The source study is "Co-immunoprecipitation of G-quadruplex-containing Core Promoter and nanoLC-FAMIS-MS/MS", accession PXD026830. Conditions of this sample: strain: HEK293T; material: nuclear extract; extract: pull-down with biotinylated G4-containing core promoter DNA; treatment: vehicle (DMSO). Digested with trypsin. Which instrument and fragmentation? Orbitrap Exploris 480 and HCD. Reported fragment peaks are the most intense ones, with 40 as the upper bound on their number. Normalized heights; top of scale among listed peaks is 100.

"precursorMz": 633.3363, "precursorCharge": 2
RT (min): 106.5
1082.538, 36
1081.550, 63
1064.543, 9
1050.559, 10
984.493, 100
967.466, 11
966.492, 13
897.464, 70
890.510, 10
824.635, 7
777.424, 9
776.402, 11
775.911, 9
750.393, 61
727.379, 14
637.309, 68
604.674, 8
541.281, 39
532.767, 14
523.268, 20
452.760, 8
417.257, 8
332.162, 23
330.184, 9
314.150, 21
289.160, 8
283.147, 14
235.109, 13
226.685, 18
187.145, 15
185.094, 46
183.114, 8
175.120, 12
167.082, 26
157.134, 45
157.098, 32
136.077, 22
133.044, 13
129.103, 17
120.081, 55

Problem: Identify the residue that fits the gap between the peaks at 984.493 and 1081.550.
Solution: A residue mass of 97.053, that of proline (P), matches the observed gap of 97.057.

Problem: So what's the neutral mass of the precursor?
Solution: The m/z less the proton mass (1.00728), all multiplied by 2, is 1264.658 Da.

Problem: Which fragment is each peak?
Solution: y1 = 175.120, y2 = 289.160, y4 = 523.268, y5 = 637.309, y6 = 750.393, y7 = 897.464, y8 = 984.493, y9 = 1081.550, y9^2+ = 541.281, y8-18 = 966.492, y8-17 = 967.466, y9-17^2+ = 532.767, a2 = 157.134, internal-PS-28 = 157.098, internal-PS-18 = 167.082, internal-PS = 185.094, internal-SF = 235.109, internal-PSF-18 = 314.150, internal-PSF = 332.162, immonium F = 120.081

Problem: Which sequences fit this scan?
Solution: AIPSFLNSFNR
Conf.: 99%
Not ruled out: none

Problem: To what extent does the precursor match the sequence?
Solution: Taking 633.3355 as the calculated m/z, the error equals +1.3 ppm.

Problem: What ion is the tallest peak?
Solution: Peak m/z 984.493 -> y8: the last 8 residues (SFLNSFNR), charge 1+.

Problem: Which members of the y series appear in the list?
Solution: y1, y2, y4, y5, y6, y7, y8 and y9.